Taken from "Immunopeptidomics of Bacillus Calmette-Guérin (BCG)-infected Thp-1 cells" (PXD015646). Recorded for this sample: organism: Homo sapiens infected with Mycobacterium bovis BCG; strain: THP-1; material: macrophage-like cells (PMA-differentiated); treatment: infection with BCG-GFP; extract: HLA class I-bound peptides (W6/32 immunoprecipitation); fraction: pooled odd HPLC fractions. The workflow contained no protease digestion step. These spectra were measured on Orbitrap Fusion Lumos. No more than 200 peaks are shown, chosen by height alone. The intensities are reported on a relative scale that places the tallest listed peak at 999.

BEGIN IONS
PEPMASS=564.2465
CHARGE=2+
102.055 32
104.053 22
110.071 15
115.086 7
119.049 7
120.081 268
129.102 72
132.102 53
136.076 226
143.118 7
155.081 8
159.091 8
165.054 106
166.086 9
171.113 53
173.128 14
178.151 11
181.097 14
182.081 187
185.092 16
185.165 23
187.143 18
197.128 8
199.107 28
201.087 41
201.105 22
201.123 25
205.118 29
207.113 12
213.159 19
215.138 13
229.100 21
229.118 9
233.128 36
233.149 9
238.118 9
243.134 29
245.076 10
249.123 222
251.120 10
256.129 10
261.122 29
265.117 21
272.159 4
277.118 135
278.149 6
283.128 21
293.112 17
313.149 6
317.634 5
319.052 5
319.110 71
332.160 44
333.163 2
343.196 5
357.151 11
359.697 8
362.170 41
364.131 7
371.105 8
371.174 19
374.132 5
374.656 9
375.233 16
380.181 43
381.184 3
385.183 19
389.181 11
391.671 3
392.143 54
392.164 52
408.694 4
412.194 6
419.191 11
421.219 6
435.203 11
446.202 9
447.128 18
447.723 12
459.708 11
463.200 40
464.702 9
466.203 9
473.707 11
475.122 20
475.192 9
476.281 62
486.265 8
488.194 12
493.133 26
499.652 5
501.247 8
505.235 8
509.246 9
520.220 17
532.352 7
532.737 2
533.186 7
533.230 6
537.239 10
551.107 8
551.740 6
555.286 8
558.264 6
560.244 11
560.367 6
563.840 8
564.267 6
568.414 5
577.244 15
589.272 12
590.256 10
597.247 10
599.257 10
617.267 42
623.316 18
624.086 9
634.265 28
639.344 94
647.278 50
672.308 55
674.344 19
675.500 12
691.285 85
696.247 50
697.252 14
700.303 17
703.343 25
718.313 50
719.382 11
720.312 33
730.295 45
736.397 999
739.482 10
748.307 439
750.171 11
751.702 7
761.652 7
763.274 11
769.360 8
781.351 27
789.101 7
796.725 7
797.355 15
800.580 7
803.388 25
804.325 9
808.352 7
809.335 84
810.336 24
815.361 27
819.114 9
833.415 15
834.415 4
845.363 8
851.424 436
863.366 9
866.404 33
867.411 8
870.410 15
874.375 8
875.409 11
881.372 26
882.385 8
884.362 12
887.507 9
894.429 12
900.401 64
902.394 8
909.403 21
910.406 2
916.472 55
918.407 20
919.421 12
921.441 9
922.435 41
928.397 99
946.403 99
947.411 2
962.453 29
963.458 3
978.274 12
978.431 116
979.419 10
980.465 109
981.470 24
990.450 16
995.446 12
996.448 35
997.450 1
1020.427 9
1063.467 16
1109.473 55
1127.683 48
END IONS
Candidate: MPYAGGGGGPTY
Match confidence: confident
Calculated monoisotopic mass: 1126.4753 Da
Explained intensity: 29%
Bond coverage: 11 of 11
Source protein: Serrate RNA effector molecule homolog (SRRT, Q9BXP5)
Precursor neutral mass: 1126.478 Da
Marked peaks: {"748.307": "b(9)", "136.076": "imm Y", "182.081": "y(1)", "978.431": "y(11)-18", "928.397": "b(11)-18", "946.403": "b(11)", "691.285": "b(8)", "392.164": "b(3)", "647.278": "y(8)-18", "718.313": "y(9)-18", "730.295": "b(9)-18", "332.160": "int. PYA", "380.181": "y(3)", "362.170": "y(3)-18", "463.200": "b(4)", "996.448": "y(11)", "720.312": "a(9)", "634.265": "b(7)", "881.372": "y(10)-18", "104.053": "imm M", "201.105": "a(2)", "229.100": "b(2)", "283.128": "y(2)", "265.117": "y(2)-18", "918.407": "a(11)", "520.220": "b(5)", "577.244": "b(6)", "419.191": "y(4)-18", "389.181": "int. PYAG", "435.203": "a(4)", "590.256": "y(7)-18", "256.129": "int. GPT", "446.202": "int. PYAGG", "238.118": "int. GPT-18", "845.363": "b(10)", "533.230": "y(6)-18", "313.149": "int. GGPT", "381.184": "y(3) iso1", "947.411": "b(11) iso1", "333.163": "int. PYA iso1", "997.450": "y(11) iso1"}